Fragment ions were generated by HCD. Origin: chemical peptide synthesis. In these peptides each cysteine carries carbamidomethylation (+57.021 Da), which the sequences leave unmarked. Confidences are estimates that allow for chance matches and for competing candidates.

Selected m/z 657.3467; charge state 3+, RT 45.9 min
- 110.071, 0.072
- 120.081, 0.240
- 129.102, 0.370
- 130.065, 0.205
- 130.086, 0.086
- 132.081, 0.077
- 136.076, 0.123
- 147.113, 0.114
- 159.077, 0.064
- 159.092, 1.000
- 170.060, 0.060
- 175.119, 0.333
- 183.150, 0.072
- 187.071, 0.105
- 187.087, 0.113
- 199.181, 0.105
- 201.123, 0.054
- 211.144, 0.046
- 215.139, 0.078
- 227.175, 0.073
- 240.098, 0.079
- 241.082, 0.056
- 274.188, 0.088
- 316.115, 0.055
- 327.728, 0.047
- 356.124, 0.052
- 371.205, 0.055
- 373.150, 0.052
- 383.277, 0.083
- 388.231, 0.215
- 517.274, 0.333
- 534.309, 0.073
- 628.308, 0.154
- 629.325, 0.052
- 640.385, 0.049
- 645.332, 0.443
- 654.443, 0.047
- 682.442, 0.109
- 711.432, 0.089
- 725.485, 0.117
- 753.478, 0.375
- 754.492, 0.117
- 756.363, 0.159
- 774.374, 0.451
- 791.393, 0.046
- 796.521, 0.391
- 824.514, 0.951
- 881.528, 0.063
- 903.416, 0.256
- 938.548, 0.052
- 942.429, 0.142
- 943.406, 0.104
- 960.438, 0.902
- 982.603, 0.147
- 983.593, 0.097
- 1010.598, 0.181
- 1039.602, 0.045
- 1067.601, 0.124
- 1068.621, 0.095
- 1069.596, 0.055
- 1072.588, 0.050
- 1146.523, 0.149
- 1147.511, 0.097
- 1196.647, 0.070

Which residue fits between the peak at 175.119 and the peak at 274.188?
The gap equals 99.069 and corresponds to valine (V), which has a residue mass of 99.068.

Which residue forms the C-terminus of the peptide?
Arginine, R.

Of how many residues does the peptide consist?
16 residues long.

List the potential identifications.
ILRLWAAWGEEQENVR [firm]

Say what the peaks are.
159.077 -> GE-CO internal, 159.092 -> immonium W, 175.119 -> y1, 187.071 -> GE internal, 199.181 -> a2, 227.175 -> b2, 274.188 -> y2, 316.115 -> GEE internal, 371.205 -> y3-NH3, 373.150 -> WGE internal, 383.277 -> b3, 388.231 -> y3, 517.274 -> y4, 534.309 -> b9++, 628.308 -> y5-NH3, 645.332 -> y5, 654.443 -> a5, 682.442 -> b5, 725.485 -> a6, 753.478 -> b6, 756.363 -> y6-H2O, 774.374 -> y6, 796.521 -> a7, 824.514 -> b7, 903.416 -> y7, 942.429 -> y8-H2O, 943.406 -> y8-NH3, 960.438 -> y8, 982.603 -> a8, 1010.598 -> b8, 1146.523 -> y9

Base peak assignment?
Ion: immonium W. m/z: 159.092. Corresponds to the immonium ion of tryptophan.

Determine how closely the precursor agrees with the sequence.
The deviation from the calculated m/z of 657.3463 is +0.6 ppm.

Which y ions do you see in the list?
y1, y2, y3, y4, y5, y6, y7, y8 and y9.